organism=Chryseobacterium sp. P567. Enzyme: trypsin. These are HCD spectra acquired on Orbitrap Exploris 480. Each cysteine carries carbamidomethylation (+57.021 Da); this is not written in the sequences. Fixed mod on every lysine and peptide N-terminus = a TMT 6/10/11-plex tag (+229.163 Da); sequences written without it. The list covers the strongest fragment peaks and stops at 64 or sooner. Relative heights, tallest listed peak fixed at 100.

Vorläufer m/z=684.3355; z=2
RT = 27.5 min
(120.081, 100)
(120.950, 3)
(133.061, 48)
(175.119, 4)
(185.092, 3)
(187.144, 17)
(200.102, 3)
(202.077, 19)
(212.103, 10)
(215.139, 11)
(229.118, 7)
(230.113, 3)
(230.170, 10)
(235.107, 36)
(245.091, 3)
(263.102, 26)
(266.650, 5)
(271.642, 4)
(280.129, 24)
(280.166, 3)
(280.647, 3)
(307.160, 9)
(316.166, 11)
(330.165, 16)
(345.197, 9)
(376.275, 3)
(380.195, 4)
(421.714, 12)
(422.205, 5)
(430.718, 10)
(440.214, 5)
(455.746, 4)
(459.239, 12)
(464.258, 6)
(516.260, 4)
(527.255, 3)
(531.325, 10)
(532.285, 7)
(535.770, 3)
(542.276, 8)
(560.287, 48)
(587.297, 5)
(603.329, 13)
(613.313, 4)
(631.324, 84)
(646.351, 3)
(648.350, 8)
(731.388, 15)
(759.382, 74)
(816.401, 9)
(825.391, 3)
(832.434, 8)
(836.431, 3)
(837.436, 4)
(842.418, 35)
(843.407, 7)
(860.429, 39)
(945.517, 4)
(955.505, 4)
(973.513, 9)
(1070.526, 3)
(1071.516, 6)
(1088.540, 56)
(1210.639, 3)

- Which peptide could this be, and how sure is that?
  DNTAQTLDFN
P(correct): 0.99
Close rivals: n/a

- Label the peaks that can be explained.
  133.061 = y1 +N, 280.129 = y2 +F, 345.197 = b1 +D, 459.239 = b2 +N, 560.287 = b3 +T, 631.324 = b4 +A, 759.382 = b5 +Q, 860.429 = b6 +T, 973.513 = b7 +L, 1088.540 = b8 +D, 263.102 = y2-NH3, 542.276 = b3-H2O, 613.313 = b4-H2O, 842.418 = b6-H2O, 843.407 = b6-NH3, 955.505 = b7-H2O, 1070.526 = b8-H2O, 1071.516 = b8-NH3, 603.329 = a4, 731.388 = a5, 832.434 = a6, 945.517 = a7, 187.144 = internal TL-CO, 200.102 = internal AQ, 212.103 = internal QT-H2O, 215.139 = internal TL, 229.118 = internal LD, 230.113 = internal QT, 330.165 = internal TLD, 120.081 = imm F, 230.170 = tag ion

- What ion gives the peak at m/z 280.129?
  It is y2 at m/z 280.129: the last 2 residues (FN), charge 1+.

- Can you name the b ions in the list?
  b1, b2, b3, b4, b5, b6, b7 and b8.